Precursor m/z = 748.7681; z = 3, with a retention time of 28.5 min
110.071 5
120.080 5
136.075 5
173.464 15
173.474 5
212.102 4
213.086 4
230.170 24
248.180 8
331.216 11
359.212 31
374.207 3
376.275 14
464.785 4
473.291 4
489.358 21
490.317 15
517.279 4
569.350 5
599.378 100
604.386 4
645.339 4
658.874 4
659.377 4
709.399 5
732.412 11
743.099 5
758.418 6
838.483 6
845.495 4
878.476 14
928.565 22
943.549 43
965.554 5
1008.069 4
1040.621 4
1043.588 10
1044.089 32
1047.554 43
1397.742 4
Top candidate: (tmt)-EPLYISDLRPNLDLK(tmt) (0.99)
Modifications: a TMT 6/10/11-plex tag on the N-terminus and a TMT 6/10/11-plex tag on K15
Precursor mass error: -4.7 ppm
Bond coverage: 9 of 14
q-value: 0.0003
Protein: E3 ubiquitin-protein ligase CHIP (CTHT_0036200, G0S7A9)
Protein positions: 241-255
Assigned peaks: 376.275 [y1], 489.358 [y2], 604.386 [y3], 928.565 [y6], 464.785 [y6²⁺], 599.378 [y8²⁺], 838.483 [y12²⁺], 943.549 [y14²⁺], 359.212 [b1], 569.350 [b3], 732.412 [b4], 845.495 [b5], 1047.554 [b7], 658.874 [b9²⁺], 878.476 [b13²⁺], 331.216 [a1], 743.099 [parent-NH3³⁺], 212.102 [internal-PN], 374.207 [internal-PLY], 136.075 [immonium Y], 230.170 [tag ion], 659.377 [b9²⁺+i]

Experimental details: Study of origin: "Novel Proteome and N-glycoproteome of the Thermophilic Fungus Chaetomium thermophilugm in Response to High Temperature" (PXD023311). The analysed material came from Thermochaetoides thermophila. Sample details: strain: CGMCC 3.17990; material: mycelium; medium: CCM medium; time: 3 days growth; temperature: 30, 50 and 55 °C mixed in one TMT set; fraction: 8. Enzymatic digestion was performed using trypsin. Mass spectrometer: Q Exactive Plus. Fragmentation method: HCD.